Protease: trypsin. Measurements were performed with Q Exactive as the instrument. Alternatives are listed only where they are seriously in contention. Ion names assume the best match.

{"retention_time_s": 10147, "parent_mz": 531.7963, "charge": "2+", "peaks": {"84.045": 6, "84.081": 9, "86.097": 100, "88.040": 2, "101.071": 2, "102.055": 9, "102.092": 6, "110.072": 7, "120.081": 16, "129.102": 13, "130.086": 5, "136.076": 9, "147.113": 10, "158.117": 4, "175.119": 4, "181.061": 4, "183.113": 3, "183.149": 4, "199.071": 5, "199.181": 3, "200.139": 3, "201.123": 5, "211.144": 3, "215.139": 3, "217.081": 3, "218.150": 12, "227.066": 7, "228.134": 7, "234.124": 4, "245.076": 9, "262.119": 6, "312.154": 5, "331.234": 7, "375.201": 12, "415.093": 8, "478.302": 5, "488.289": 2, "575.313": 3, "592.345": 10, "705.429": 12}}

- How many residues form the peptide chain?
  9 amino acid residues.

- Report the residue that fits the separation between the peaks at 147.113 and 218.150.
  Here the gap is 71.037, a match for alanine (A) with its residue mass of 71.037.

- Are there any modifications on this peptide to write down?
  No, nothing to report.

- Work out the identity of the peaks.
  147.113 -> y(1) +K, 218.150 -> y(2) +A, 331.234 -> y(3) +I, 478.302 -> y(4) +F, 592.345 -> y(5) +N, 705.429 -> y(6) +L, 245.076 -> b(2) +ED, 129.102 -> y(1)-H2O, 130.086 -> y(1)-NH3, 200.139 -> y(2)-H2O, 201.123 -> y(2)-NH3, 575.313 -> y(5)-NH3, 227.066 -> b(2)-H2O, 102.055 -> a(1), 217.081 -> a(2), 228.134 -> internal-LN, 234.124 -> internal-NF-CO, 262.119 -> internal-NF, 375.201 -> internal-LNF, 488.289 -> internal-ILNF, 84.045 -> E-H2O immonium, 84.081 -> K-NH3 immonium, 86.097 -> L/I immonium, 88.040 -> D immonium, 120.081 -> F immonium

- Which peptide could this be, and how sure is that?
  EDILNFIAK (0.99)